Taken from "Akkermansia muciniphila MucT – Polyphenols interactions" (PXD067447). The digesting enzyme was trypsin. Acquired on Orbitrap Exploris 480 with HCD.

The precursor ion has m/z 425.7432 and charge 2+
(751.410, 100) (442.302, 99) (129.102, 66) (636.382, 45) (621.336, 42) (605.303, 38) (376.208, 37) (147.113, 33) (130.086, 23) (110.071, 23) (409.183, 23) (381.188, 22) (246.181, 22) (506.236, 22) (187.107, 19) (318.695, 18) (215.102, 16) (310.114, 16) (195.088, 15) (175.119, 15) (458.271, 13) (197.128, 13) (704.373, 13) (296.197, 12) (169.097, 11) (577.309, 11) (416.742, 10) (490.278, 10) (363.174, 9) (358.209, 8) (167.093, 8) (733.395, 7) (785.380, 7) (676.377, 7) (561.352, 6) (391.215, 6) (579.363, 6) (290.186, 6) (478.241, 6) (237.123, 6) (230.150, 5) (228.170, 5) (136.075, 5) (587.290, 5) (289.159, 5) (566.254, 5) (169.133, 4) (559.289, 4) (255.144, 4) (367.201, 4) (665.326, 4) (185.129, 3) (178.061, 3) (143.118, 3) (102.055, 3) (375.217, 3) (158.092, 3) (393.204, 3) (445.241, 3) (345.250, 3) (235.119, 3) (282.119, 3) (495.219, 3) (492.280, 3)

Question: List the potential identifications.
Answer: {"VDGHPVVK": "99%"}

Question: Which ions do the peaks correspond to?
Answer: y1 147.113, y2 246.181, y3 345.250, y4 442.302, y5 579.363, y5²⁺ 290.186, y6 636.382, y6²⁺ 318.695, y7 751.410, y7²⁺ 376.208, b2 215.102, b4 409.183, b5 506.236, b6 605.303, b7 704.373, y1-H2O 129.102, y1-NH3 130.086, y2-H2O 228.170, y7-H2O 733.395, y7-H2O²⁺ 367.201, b6-H2O 587.290, a2 187.107, a4 381.188, a5 478.241, a6 577.309, a7 676.377, int GH-CO 167.093, int PV-CO 169.133, int GH 195.088, int PV 197.128, int HP 235.119, int PVV 296.197, int DGH 310.114, immonium H 110.071